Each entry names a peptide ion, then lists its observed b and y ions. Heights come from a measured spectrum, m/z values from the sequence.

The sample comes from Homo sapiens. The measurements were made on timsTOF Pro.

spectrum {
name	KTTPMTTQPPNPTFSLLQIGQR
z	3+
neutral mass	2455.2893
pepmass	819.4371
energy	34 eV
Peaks
(331.198, 0.665) = b3
(360.199, 0.461) = y3
(414.259, 0.330) = y7++
(473.283, 0.388) = y4
(493.752, 0.689) = b9++
(531.309, 0.476) = y9++
(599.300, 0.578) = b11++
(601.342, 0.432) = y5
(630.359, 0.408) = y11++
(660.339, 0.350) = b6
(698.350, 0.451) = b13++
(714.426, 1.000) = y6
(761.386, 0.413) = b7
(771.885, 0.539) = b14++
(784.433, 0.369) = y14++
(815.401, 0.689) = b15++
(827.510, 0.281) = y7
(889.445, 0.626) = b8
(914.542, 0.315) = y8
(949.510, 0.320) = y17++
(986.498, 0.262) = b9
(1061.610, 0.345) = y9
(1063.557, 0.641) = y19++
(1162.658, 0.330) = y10
(1197.593, 0.670) = b11
(1259.711, 0.248) = y11
(1470.806, 0.451) = y13
}

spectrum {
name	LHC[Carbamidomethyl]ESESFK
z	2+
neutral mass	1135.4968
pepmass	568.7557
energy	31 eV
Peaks
(251.150, 0.791) = b2
(381.213, 0.485) = y3
(411.181, 1.000) = b3
(510.256, 0.522) = y4
(540.224, 0.500) = b4
(597.288, 0.858) = y5
(627.255, 0.537) = b5
(726.330, 0.836) = y6
(756.298, 0.858) = b6
(843.330, 0.470) = b7
(886.361, 0.679) = y7
(1023.420, 0.522) = y8
}

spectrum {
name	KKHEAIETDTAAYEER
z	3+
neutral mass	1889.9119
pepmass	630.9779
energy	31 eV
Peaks
(304.162, 0.486) = y2
(354.214, 0.964) = b6++
(433.204, 0.826) = y3
(469.259, 0.928) = b8++
(526.772, 0.862) = b9++
(577.296, 0.667) = b10++
(594.336, 0.812) = b5
(596.267, 0.775) = y4
(612.815, 1.000) = b11++
(649.299, 0.159) = y11++
(667.305, 0.536) = y5
(707.420, 0.855) = b6
(738.342, 0.732) = y6
(836.462, 0.768) = b7
(839.389, 0.377) = y7
(954.416, 0.536) = y8
(1052.537, 0.065) = b9
(1055.464, 0.442) = y9
(1153.585, 0.152) = b10
}

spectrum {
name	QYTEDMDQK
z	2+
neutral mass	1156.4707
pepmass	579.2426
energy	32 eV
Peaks
(275.171, 0.536) = y2
(390.198, 1.000) = y3
(521.239, 0.699) = y4
(636.266, 0.235) = y5
(866.356, 0.422) = y7
}

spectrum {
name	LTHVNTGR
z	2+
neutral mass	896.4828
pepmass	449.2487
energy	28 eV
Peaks
(333.188, 0.183) = y3
(352.198, 0.183) = b3
(447.231, 0.168) = y4
(546.299, 1.000) = y5
(565.309, 0.178) = b5
(666.357, 0.219) = b6
(683.358, 0.267) = y6
(784.406, 0.252) = y7
}

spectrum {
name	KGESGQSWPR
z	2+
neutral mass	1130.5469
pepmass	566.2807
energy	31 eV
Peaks
(272.172, 0.406) = y2
(315.166, 0.219) = b3
(458.251, 0.496) = y3
(459.220, 0.068) = b5
(545.283, 0.245) = y4
(673.342, 0.410) = y5
(674.310, 0.169) = b7
(730.363, 0.313) = y6
(817.395, 0.234) = y7
(860.390, 0.277) = b8
(946.438, 0.219) = y8
(1003.459, 1.000) = y9
}

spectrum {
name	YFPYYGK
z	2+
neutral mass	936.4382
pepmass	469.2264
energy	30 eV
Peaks
(204.134, 0.775) = y2
(311.139, 0.442) = b2
(367.198, 0.864) = y3
(530.261, 0.633) = y4
(571.255, 1.000) = b4
(627.314, 0.952) = y5
(774.382, 0.388) = y6
}

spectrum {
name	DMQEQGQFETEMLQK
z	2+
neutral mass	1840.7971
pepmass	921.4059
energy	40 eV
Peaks
(375.133, 0.679) = b3
(388.255, 0.991) = y3
(504.176, 0.660) = b4
(689.256, 0.727) = b6
(749.386, 0.783) = y6
(817.315, 0.576) = b7
(878.429, 0.849) = y7
(1025.497, 0.481) = y8
(1093.426, 0.189) = b9
(1153.556, 0.377) = y9
(1210.577, 1.000) = y10
(1323.516, 0.613) = b11
(1454.556, 0.688) = b12
}